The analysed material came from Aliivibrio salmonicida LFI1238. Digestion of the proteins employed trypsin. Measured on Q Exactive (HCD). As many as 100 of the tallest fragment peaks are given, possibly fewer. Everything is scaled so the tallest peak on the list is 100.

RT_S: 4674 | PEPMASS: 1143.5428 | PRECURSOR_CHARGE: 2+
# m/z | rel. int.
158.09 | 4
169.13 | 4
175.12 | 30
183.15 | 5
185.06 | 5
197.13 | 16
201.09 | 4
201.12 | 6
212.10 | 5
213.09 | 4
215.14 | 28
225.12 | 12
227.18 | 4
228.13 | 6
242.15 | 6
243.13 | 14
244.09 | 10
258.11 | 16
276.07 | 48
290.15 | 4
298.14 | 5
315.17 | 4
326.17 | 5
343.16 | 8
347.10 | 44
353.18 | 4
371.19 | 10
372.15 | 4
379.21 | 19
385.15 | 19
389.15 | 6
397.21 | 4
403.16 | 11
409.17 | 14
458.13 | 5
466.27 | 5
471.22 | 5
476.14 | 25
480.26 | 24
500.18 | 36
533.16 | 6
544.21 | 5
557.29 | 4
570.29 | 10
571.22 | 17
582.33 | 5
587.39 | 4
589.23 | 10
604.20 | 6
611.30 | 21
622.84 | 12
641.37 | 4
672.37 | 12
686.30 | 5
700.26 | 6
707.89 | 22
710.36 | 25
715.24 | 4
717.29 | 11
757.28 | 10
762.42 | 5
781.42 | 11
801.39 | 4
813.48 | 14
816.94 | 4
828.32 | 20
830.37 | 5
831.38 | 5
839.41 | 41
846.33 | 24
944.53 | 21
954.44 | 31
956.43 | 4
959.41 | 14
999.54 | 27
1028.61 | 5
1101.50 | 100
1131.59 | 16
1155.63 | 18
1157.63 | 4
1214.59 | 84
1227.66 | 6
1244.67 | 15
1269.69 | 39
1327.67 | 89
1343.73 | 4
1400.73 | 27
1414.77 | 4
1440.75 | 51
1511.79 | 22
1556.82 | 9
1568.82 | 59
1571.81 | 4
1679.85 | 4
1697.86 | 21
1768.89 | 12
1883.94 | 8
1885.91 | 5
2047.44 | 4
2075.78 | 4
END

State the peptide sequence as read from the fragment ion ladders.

The precursor at m/z 1143.5428 with charge 2+ has a neutral mass of 2285.071 Da.

y ladder from the C-terminus, baseline water + proton = 19.018:
y1 175.12: +156.10 = R
y3 379.21: +204.09 = a gap that may be F + G (this step gives no order)
y4 480.26: +101.05 = T
y5 611.30: +131.04 = M
y6 710.36: +99.06 = V
y7 839.41: +129.05 = E
y8 954.44: +115.03 = D
y9 1101.50: +147.06 = F
y10 1214.59: +113.09 = L/I
y11 1327.67: +113.08 = L/I
y12 1440.75: +113.08 = L/I
y13 1511.79: +71.04 = A
y14 1568.82: +57.03 = G
y15 1697.86: +129.04 = E
y16 1768.89: +71.03 = A
Intact peptide (MH+) less the final y ion: 517.19 = a gap (residues unknown)

b ions, from the N-terminus, starting at a proton (1.007):
b2 243.13: +242.12 = a gap that may be E + L/I, or K + N (this step gives no order)
b3 403.16: +160.03 = C(+57.02)
b? 589.23: +186.07 = a gap that may be W, or A + D, or E + G (this step gives no order)
b? 846.33: +257.10 = a gap that may be A + W, or C(+57.02) + P, or E + Q (this step gives no order)
b? 959.41: +113.08 = L/I

Joining the ladders at b 403.16 and y 1768.89: 115.04 = D

That gives (242.12 Da)C[Carbamidomethyl]DAEGALLLFDEVMT(204.09 Da)R; these steps do not settle the rest. Any L could be I.

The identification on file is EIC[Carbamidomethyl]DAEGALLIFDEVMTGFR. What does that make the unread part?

The gap of 242.12 is EI, calculated 242.127.
The gap of 204.09 is GF, calculated 204.090.
Total: 2285.071 Da calculated, 2285.071 Da from the precursor.

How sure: almost certain
Labelled peaks: {"175.12": "y1", "379.21": "y3", "480.26": "y4", "611.30": "y5", "710.36": "y6", "839.41": "y7", "954.44": "y8", "1101.50": "y9", "1214.59": "y10", "1327.67": "y11", "1440.75": "y12", "1511.79": "y13", "1568.82": "y14", "1697.86": "y15", "1768.89": "y16", "243.13": "b2", "403.16": "b3", "589.23": "b5", "846.33": "b8", "959.41": "b9", "158.09": "y1-NH3", "1679.85": "y15-H2O", "225.12": "b2-H2O", "385.15": "b3-H2O", "500.18": "b4-H2O", "571.22": "b5-H2O", "700.26": "b6-H2O", "757.28": "b7-H2O", "828.32": "b8-H2O", "215.14": "a2", "201.09": "int AE", "227.18": "int LL", "242.15": "int GAL", "258.11": "int AEG", "276.07": "int C[Carbamidomethyl]D", "347.10": "int C[Carbamidomethyl]DA", "371.19": "int EGAL", "389.15": "int IC[Carbamidomethyl]D", "476.14": "int C[Carbamidomethyl]DAE"}